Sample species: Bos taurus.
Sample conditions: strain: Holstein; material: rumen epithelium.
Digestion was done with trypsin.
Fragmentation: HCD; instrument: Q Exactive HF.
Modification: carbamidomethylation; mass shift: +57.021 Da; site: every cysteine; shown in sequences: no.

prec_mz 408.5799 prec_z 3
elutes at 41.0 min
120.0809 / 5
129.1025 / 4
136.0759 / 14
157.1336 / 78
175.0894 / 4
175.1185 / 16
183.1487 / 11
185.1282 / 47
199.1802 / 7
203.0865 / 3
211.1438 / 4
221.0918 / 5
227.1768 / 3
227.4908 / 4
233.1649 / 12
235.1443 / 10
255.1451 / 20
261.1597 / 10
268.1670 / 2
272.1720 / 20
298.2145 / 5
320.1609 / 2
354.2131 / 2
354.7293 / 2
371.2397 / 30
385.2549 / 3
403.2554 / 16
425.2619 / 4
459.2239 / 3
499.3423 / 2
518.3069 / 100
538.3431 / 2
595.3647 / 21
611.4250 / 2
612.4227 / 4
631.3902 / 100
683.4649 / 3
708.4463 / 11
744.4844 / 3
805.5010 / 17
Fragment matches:
175.1185  y1
425.2619  y3
538.3431  y4
595.3647  y5
708.4463  y6
354.7293  y6^2
805.5010  y7
403.2554  y7^2
320.1609  b3
261.1597  y4-17^2
235.1443  a2
268.1670  PLG internal
518.3069  PLGIH internal
631.3902  PLGIHL internal
136.0759  Imm-Y
Call: VYGVPLGIHLR
Estimated probability: 0.99
Mods: none | Calculated mass: 1222.7186 Da | Mass error: -0.6 ppm | Share of listed intensity explained: 53% | Protein's organism: Bos taurus | Neutral mass: 1222.718 Da | Order not fixed by the main ion series: V1-G3, H9-L10